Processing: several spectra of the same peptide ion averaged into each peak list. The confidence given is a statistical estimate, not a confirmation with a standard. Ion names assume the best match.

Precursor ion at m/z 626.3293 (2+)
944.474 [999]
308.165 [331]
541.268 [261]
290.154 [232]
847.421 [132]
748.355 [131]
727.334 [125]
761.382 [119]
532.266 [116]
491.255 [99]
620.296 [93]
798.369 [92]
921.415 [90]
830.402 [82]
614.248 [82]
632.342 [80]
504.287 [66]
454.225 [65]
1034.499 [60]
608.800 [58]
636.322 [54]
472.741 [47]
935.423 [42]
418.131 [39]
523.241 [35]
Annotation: 944.474 = y8, 308.165 = b3, 541.268 = y9^2, 290.154 = b3-18, 847.421 = y7, 748.355 = y6, 727.334 = int PVQEC[+57.0215]L, 761.382 = b7, 532.266 = y9-18^2, 491.255 = y4, 620.296 = y5, 921.415 = b8, 830.402 = y7-17, 614.248 = int PVQEC[+57.0215], 632.342 = b6, 504.287 = b5, 454.225 = int PVQE, 1034.499 = b9, 472.741 = y8^2, 418.131 = int QEC[+57.0215]
Interpretation: GLHPVQEC[+57.0215]LAK (confidence 0.99)
Mods: carbamidomethylation on C8
Molecular formula: C54H90N16O16S
Theoretical neutral mass: 1250.6441 Da
Matched intensity: 92%
Order not shown by the fragments: G1-L2, A10-K11

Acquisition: The sample was taken from Zea mays. Note that fragmentation was by CID.